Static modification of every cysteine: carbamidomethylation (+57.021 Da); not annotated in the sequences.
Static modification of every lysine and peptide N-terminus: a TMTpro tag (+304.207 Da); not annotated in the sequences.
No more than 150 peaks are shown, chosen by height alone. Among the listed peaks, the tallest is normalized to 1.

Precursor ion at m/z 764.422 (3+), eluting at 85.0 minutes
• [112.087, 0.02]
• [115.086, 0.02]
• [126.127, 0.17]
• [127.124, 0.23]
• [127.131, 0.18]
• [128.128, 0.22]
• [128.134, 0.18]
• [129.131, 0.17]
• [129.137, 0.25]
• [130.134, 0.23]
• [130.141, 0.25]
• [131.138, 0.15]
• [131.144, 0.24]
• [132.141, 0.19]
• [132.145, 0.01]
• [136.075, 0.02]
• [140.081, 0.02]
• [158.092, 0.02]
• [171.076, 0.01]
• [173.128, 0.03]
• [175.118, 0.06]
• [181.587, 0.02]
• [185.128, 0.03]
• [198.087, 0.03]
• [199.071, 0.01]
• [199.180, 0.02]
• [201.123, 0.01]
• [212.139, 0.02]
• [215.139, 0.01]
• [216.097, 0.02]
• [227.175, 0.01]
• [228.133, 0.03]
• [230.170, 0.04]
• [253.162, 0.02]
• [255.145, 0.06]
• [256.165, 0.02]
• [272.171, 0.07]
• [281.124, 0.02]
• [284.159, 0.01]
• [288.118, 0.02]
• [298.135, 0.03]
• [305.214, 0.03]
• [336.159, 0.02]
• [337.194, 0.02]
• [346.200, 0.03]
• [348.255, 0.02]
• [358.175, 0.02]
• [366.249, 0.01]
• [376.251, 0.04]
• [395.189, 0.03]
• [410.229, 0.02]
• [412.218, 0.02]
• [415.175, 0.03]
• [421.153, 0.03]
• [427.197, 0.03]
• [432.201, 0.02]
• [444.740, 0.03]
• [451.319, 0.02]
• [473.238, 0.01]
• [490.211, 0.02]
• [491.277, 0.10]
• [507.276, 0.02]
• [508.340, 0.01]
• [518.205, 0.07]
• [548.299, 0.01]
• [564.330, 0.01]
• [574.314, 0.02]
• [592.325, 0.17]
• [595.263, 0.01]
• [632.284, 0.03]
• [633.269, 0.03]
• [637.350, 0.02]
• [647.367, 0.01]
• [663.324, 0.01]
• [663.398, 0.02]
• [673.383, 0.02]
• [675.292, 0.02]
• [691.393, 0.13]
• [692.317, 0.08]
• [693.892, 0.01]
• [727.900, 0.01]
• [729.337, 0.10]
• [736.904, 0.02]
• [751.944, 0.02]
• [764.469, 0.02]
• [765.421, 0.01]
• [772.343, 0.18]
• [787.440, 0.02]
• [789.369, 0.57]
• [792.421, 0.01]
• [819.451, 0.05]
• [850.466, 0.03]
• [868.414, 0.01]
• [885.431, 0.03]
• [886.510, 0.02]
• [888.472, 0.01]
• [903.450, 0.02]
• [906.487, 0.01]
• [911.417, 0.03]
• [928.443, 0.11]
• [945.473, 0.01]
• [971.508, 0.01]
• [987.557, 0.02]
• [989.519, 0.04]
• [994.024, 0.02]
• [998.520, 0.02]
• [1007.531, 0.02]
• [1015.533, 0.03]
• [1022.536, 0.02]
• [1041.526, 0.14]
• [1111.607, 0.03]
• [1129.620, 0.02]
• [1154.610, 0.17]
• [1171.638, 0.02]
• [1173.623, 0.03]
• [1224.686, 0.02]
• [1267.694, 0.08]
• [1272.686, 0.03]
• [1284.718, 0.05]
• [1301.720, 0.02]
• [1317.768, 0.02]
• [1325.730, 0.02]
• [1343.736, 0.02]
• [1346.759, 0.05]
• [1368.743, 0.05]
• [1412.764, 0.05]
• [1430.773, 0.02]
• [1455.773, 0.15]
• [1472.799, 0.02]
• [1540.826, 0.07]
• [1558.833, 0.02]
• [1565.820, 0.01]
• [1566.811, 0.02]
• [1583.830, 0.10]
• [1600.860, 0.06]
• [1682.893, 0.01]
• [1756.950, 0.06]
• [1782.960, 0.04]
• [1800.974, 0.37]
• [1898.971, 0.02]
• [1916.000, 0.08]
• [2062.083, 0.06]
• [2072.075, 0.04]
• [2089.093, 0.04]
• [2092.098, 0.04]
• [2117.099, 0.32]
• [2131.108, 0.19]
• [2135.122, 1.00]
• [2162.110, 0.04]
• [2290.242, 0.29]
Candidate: ADTVQSTILLRPPYCPR - near certain, 99%
Bonds covered: 15 of 16; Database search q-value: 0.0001; Source protein: Peptidyl-prolyl cis-trans isomerase FKBP10 (Fkbp10, Q61576); Organism: Mus musculus; Neutral mass: 2290.244 Da; Residues whose order the peaks leave open: none
Ion assignments:
| m/z | ion |
|---|---|
| 175.12 | y_1 |
| 272.17 | y_2 |
| 432.20 | y_3 |
| 595.26 | y_4 |
| 298.14 | y_4(2+) |
| 692.32 | y_5 |
| 789.37 | y_6 |
| 395.19 | y_6(2+) |
| 945.47 | y_7 |
| 473.24 | y_7(2+) |
| 1171.64 | y_9 |
| 1284.72 | y_10 |
| 1472.80 | y_12 |
| 736.90 | y_12(2+) |
| 1600.86 | y_13 |
| 850.47 | y_14(2+) |
| 1800.97 | y_15 |
| 1916.00 | y_16 |
| 376.25 | b_1 |
| 491.28 | b_2 |
| 592.33 | b_3 |
| 691.39 | b_4 |
| 819.45 | b_5 |
| 906.49 | b_6 |
| 1007.53 | b_7 |
| 751.94 | b_11(2+) |
| 158.09 | y_1-17 |
| 255.15 | y_2-17 |
| 415.18 | y_3-17 |
| 675.29 | y_5-17 |
| 772.34 | y_6-17 |
| 928.44 | y_7-17 |
| 1041.53 | y_8-17 |
| 1154.61 | y_9-17 |
| 1267.69 | y_10-17 |
| 1368.74 | y_11-17 |
| 1455.77 | y_12-17 |
| 727.90 | y_12-18(2+) |
| 1583.83 | y_13-17 |
| 792.42 | y_13-17(2+) |
| 1682.89 | y_14-17 |
| 1782.96 | y_15-18 |
| 1898.97 | y_16-17 |
| 574.31 | b_3-18 |
| 673.38 | b_4-18 |
| 888.47 | b_6-18 |
| 989.52 | b_7-18 |
| 348.26 | a_1 |
| 564.33 | a_3 |
| 663.40 | a_4 |
| 173.13 | internal TV-28 |
| 198.09 | internal QS-18 |
| 199.18 | internal IL-28 |
| 201.12 | internal TV |
| 215.14 | internal TI |
| 216.10 | internal QS |
| 227.18 | internal IL |
| 228.13 | internal VQ |
| 358.18 | internal PPY |
| 421.15 | internal PYC |
| 518.21 | internal PPYC |
| 112.09 | imm(R-17) |
| 136.08 | imm(Y) |
| 305.21 | whole tag |
| 126.13 | reporter |
| 127.12 | reporter |
| 127.13 | reporter |
| 128.13 | reporter |
| 128.13 | reporter |
| 129.13 | reporter |
| 129.14 | reporter |
| 130.13 | reporter |
| 130.14 | reporter |
| 131.14 | reporter |
| 131.14 | reporter |
| 132.14 | reporter |
| 132.15 | reporter |

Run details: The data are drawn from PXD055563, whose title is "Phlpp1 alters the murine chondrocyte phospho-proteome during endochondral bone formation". Sample from Mus musculus. Sample details: material: chondrocytes; extract: total protein (unenriched); fraction: 11. Proteolysis: trypsin. Note that the instrument was Orbitrap Fusion Lumos.